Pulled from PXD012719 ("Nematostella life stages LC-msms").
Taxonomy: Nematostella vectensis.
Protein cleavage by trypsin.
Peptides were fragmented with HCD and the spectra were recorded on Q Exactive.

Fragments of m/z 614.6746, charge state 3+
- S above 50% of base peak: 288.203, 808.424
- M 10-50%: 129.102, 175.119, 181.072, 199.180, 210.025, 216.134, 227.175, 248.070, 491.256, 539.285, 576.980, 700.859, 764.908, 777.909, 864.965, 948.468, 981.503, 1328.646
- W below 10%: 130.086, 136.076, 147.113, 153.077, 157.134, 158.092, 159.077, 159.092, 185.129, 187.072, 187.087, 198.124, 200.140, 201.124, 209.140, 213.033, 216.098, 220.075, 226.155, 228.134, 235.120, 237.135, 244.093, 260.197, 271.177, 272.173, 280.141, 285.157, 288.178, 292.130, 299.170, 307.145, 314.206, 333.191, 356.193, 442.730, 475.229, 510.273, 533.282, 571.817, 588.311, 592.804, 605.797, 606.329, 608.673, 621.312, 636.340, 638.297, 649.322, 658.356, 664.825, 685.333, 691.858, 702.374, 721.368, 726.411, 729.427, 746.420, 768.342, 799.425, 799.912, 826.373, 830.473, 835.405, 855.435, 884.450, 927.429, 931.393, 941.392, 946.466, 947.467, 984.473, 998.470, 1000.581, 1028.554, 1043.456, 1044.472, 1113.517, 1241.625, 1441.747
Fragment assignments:
175.119  y1 +R
288.203  y2 +L
588.311  y5 +NAD
571.817  y10²⁺
636.340  y11²⁺ +E
700.859  y12²⁺ +E
764.908  y13²⁺ +K
510.273  y13³⁺
808.424  y14²⁺ +S
539.285  y14³⁺
864.965  y15²⁺ +L
576.980  y15³⁺
227.175  b2 +IL
314.206  b3 +S
777.909  b14²⁺
158.092  y1-NH3
271.177  y2-NH3
685.333  y6-H2O
691.858  y12-H2O²⁺
799.425  y14-H2O²⁺
799.912  y14-NH3²⁺
199.180  a2
608.673  p-H2O³⁺
159.077  internal AD-CO
187.072  internal AD
198.124  internal SK-H2O
201.124  internal LS
216.134  internal SK
Sequence: ILSKEEAVLRDNADLR - 0.99
PTMs: none
Elemental formula: C78H136N24O27
Monoisotopic mass: 1841.0007 Da
Mass error: +0.7 ppm
Share of listed intensity explained: 49%
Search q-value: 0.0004
Source protein: Fumarylacetoacetase (NEMVEDRAFT_v1g241460, A7RY01)
Location: 88-103